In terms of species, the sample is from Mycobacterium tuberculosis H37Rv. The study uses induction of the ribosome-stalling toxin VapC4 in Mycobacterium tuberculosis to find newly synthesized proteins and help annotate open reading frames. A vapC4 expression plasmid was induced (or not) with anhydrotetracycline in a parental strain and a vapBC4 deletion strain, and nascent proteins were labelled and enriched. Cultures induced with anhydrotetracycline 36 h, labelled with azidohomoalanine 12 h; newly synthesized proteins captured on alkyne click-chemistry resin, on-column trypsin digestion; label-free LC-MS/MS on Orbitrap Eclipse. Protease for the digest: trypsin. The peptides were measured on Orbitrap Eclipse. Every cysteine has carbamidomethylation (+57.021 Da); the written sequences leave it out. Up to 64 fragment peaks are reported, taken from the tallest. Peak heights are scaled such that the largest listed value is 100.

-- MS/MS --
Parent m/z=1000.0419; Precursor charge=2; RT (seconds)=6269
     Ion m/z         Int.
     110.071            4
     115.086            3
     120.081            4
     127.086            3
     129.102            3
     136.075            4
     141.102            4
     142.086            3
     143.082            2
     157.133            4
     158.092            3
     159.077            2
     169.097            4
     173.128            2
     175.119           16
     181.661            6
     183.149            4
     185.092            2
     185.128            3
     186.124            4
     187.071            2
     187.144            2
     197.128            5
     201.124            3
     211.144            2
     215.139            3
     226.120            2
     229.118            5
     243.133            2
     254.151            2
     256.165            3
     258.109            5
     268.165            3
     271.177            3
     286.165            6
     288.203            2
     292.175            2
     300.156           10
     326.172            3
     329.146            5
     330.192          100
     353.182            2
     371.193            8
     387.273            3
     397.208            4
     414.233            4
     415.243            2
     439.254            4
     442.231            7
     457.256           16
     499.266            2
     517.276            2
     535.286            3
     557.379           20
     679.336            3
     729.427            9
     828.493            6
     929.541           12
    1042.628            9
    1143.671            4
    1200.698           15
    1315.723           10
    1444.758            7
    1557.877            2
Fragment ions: [(115.086, "a2"), (143.082, "b2"), (158.092, "y1-NH3"), (175.119, "y1"), (256.165, "b3"), (271.177, "y2-NH3"), (288.203, "y2"), (300.156, "int(ALD)"), (353.182, "b4-H2O"), (371.193, "b4"), (387.273, "y3"), (414.233, "a5"), (442.231, "b5"), (557.379, "y5"), (729.427, "y7"), (828.493, "y8"), (929.541, "y9"), (1042.628, "y10"), (1143.671, "y11"), (1200.698, "y12"), (1315.723, "y13"), (1444.758, "y14")]
Top candidate: AALDALEDGTITVGDAVVIR 0.99
Molecular formula: C86H147N23O31 | Order not shown by the fragments: G14-D15, A16-V17